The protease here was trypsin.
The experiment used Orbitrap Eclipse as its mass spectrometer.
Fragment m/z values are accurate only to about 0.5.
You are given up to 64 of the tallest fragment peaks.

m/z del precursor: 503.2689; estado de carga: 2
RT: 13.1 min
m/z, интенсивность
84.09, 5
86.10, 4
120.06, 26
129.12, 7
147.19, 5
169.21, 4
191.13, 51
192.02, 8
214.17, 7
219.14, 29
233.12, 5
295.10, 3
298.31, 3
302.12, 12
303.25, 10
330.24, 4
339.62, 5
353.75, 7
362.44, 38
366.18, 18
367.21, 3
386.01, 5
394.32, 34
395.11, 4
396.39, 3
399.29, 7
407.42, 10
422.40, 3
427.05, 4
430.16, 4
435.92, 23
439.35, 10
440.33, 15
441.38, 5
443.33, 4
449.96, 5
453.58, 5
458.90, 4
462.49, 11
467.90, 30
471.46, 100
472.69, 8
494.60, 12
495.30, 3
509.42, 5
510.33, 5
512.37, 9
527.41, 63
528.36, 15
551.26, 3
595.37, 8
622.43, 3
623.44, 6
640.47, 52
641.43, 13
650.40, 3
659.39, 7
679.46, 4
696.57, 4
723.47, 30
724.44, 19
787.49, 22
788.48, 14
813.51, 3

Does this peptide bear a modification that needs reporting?
Yes. On the peptide: oxidation on M3.

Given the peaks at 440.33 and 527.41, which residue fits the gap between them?
A difference of 87.08 is observed; it matches serine (S), residue mass 87.03.

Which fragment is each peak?
m/z 147.19: y1 +K
m/z 303.25: y2 +R
m/z 440.33: y3 +H
m/z 527.41: y4 +S
m/z 640.47: y5 +I
m/z 787.49: y6 +M[Oxidation]
m/z 394.32: y6(2+)
m/z 467.90: y7(2+) +F
m/z 219.14: b2 +AF
m/z 366.18: b3 +M[Oxidation]
m/z 129.12: y1-18
m/z 422.40: y3-18
m/z 509.42: y4-18
m/z 622.43: y5-18
m/z 623.44: y5-17
m/z 191.13: a2
m/z 494.60: p-18(2+)
m/z 86.10: imm L/I
m/z 120.06: imm F
m/z 367.21: b3 isotope
m/z 441.38: y3 isotope
m/z 528.36: y4 isotope
m/z 641.43: y5 isotope
m/z 788.48: y6 isotope

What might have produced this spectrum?
AFM[Oxidation]ISHRK (confident)

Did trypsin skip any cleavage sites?
Total missed: 1 (after R7).

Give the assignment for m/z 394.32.
m/z 394.32 is due to y6(2+), that is, the last 6 residues (MISHRK), charge 2+.